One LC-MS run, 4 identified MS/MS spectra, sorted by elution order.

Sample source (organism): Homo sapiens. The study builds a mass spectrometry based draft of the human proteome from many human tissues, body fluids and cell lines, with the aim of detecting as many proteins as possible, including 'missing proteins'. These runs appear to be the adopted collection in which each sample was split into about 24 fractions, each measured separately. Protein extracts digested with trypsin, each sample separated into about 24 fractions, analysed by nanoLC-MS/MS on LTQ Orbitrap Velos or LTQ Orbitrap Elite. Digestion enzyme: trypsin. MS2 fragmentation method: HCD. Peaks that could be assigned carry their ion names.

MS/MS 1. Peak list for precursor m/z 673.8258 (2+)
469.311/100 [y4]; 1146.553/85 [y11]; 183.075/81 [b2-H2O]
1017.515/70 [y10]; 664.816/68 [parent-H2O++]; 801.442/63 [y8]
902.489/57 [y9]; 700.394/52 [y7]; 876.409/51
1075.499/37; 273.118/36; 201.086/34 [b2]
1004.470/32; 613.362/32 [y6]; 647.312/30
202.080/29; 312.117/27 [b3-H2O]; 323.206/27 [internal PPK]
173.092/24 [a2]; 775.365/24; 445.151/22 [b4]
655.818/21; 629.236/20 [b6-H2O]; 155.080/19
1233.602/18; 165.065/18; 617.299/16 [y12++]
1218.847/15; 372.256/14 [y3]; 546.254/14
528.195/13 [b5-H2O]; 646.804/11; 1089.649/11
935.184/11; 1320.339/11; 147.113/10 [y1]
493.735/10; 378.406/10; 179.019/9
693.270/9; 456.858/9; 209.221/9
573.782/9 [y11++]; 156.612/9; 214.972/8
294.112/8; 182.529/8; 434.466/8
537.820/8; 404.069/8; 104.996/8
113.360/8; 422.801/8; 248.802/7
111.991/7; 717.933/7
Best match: (ac)-ASEDTTSGSPPKK
Reliability: 99%

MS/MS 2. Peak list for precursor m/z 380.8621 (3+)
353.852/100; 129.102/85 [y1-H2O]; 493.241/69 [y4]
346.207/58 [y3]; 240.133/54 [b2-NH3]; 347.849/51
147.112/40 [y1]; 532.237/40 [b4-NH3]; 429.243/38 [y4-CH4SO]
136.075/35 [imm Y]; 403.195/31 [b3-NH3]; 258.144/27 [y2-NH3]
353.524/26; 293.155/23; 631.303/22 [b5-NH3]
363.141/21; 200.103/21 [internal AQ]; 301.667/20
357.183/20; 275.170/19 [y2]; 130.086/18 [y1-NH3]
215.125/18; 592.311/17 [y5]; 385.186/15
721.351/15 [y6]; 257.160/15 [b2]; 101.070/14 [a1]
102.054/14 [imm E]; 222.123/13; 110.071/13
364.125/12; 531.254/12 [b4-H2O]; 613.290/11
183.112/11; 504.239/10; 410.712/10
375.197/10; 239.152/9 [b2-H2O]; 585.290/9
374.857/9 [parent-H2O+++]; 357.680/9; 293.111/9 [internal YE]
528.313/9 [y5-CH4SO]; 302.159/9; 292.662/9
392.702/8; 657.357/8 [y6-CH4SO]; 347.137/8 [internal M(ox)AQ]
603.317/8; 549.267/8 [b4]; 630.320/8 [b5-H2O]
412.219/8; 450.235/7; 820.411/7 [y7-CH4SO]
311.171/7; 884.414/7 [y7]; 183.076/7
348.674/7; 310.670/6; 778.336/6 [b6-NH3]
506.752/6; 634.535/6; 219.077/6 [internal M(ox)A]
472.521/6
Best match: QKYEVM(ox)AQK
Reliability: 99%

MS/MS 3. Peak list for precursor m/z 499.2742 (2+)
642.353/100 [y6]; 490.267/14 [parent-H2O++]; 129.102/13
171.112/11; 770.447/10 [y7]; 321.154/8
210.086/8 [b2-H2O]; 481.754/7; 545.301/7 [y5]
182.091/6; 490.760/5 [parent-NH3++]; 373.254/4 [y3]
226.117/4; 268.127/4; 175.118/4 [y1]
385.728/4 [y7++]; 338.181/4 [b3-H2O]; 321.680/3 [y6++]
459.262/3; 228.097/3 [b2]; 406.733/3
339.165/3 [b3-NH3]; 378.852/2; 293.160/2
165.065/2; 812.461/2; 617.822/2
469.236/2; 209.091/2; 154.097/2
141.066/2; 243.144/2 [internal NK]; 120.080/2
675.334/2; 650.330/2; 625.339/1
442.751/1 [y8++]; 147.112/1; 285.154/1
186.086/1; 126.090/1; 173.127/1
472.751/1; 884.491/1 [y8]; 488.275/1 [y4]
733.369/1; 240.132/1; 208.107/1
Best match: (ac)-ANKPGDVVR
Reliability: 99%

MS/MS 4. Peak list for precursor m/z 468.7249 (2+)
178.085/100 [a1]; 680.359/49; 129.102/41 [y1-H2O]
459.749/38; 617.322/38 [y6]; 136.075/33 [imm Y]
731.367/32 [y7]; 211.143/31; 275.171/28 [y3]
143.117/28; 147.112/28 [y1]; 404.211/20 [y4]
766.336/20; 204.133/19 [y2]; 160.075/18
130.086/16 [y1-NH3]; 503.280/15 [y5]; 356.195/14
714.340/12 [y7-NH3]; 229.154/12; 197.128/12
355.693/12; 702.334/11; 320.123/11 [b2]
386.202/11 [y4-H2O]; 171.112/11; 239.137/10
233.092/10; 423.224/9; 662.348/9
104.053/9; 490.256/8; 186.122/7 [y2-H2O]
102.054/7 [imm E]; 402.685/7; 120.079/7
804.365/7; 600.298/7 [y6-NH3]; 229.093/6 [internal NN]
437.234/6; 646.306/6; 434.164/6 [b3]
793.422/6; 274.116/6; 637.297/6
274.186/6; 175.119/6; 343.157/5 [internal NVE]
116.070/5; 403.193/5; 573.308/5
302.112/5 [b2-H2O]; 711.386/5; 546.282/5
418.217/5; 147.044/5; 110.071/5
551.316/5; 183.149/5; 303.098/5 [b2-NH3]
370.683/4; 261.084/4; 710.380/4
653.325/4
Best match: (ac)-YNNVEAGK
Reliability: 99%